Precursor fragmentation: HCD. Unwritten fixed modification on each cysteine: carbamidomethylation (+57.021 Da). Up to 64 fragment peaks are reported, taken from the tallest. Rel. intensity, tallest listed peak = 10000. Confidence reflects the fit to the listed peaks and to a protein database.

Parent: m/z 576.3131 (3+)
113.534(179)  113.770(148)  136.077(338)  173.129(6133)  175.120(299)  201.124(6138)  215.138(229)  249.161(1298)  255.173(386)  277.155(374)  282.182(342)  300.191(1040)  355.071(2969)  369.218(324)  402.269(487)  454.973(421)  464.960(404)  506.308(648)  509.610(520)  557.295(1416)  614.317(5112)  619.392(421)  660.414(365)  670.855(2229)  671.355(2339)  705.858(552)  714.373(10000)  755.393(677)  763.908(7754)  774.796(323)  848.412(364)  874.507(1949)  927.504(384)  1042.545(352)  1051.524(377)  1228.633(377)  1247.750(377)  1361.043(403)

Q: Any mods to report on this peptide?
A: The answer is no.

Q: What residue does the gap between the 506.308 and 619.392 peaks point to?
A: gap=113.084; residue=leucine or isoleucine (L/I); residue mass=113.084

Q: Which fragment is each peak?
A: 175.12 y1, 506.31 y4, 619.39 y5, 1042.55 y9, 557.30 y10(2+), 614.32 y11(2+), 670.86 y12(2+), 714.37 y13(2+), 763.91 y14(2+), 509.61 y14(3+), 201.12 b2, 300.19 b3, 705.86 y13-NH3(2+), 755.39 y14-NH3(2+), 282.18 b3-H2O, 369.22 b4-H2O, 173.13 a2, 671.36 y12(2+)+i

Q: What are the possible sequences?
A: SLVSINADNGHLFALR (very strong)